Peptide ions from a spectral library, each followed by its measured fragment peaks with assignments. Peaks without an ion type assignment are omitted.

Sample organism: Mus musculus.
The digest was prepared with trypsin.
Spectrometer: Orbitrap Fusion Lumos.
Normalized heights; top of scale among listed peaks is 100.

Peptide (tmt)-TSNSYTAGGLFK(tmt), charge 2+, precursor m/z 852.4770
120.081 4 immonium F
136.076 5 immonium Y
230.171 100 whole tag
303.224 12 a1
331.218 19 b1
376.276 32 y1
390.255 4 a2
418.250 9 b2
504.299 6 a3
523.345 22 y2
532.294 17 b3
591.332 12 a4
619.326 21 b4
636.428 5 y3
693.451 7 y4
750.473 19 y5
754.395 15 a5
782.390 17 b5
821.510 12 y6
843.967 4 precursor-NH3 2+
855.444 8 a6
865.429 6 b6-H2O
883.437 16 b6
922.559 10 y7
926.480 4 a7
936.469 6 b7-H2O
954.474 12 b7
1011.497 7 b8
1040.527 5 a9
1068.520 11 b9
1153.606 5 a10
1172.650 5 y9
1181.602 5 b10
1373.728 4 y11
Match probability: 99%

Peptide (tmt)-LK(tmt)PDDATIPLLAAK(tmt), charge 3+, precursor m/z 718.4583
183.150 42 internal IP-CO
211.145 37 internal IP
230.171 75 whole tag
315.260 7 a1
324.229 14 internal IPL
343.255 14 b1
350.761 17 b2 2+
376.277 44 y1
395.266 6 internal PLLA
447.314 55 y2
456.801 40 b4 2+
514.314 100 b5 2+
518.351 73 y3
549.833 51 b6 2+
591.351 48 b7-H2O 2+
600.357 71 b7 2+
631.435 56 y4
647.894 11 b8-H2O 2+
656.899 16 b8 2+
672.519 6 a2
700.514 28 b2
705.426 3 b9 2+
744.520 22 y5
841.572 77 y6
912.593 9 b4
1027.620 26 b5
1098.658 11 b6
1171.710 9 a7
1181.694 12 b7-H2O
1199.705 20 b7
1284.796 7 a8
1294.776 3 b8-H2O
1312.789 4 b8
Match probability: 99%

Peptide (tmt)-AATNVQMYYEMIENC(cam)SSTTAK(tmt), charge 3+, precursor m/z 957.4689
133.043 4 immonium C(cam)
136.076 80 immonium Y
228.134 4 internal VQ
230.170 56 whole tag
243.134 4 internal IE
260.106 3 internal QM
261.091 5 internal EM
265.119 4 internal YE-CO
267.116 6 internal MY-CO
273.213 3 a1
275.081 6 internal NC(cam)
293.113 21 internal YE
295.112 4 internal MY
299.139 16 internal YY-CO
301.208 8 b1
327.134 9 internal YY
372.245 15 b2
376.276 47 y1
424.154 4 internal YEM
445.297 3 a3
447.313 36 y2
456.177 9 internal YYE
473.293 9 b3
548.361 23 y3
559.342 5 a4
569.325 4 b4-H2O
587.336 87 b4
649.409 15 y4
658.409 14 a5
686.405 53 b5
736.442 17 y5
786.468 8 a6
814.463 100 b6
823.473 24 y6
917.510 6 a7
928.474 4 b7-NH3
929.480 4 b7-NH3 iso1
945.503 52 b7
983.503 10 y7
1080.574 4 a8
1097.547 8 y8
1108.567 20 b8
1226.590 7 y9
1271.634 5 b9
1400.671 5 b10
Match probability: 99%

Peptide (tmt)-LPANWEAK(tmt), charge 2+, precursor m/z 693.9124
159.092 3 immonium W
230.171 100 whole tag
283.141 6 internal PAN
315.260 25 a1
343.255 19 b1
376.276 32 y1
447.313 14 y2
558.346 6 y3-H2O
576.356 6 y3
598.262 2 internal PANWE
625.388 2 b4
762.435 4 y4
876.477 3 y5
940.509 2 b6
947.513 2 y6
1044.566 13 y7
Match probability: 99%

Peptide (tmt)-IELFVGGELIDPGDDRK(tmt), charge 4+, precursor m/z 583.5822
120.081 25 immonium F
230.171 29 whole tag
244.093 7 internal GGE
266.693 12 y2 2+
324.206 21 y3 2+
343.255 7 b1
376.276 21 y1
381.720 4 y4 2+
458.757 100 y6 2+
472.297 25 b2
557.387 10 a3
572.811 5 y8 2+
585.381 28 b3
629.354 4 y9 2+
732.451 47 b4
750.896 9 y12 2+
916.506 6 y6
945.555 5 b7
1074.604 6 b8
Match probability: 99%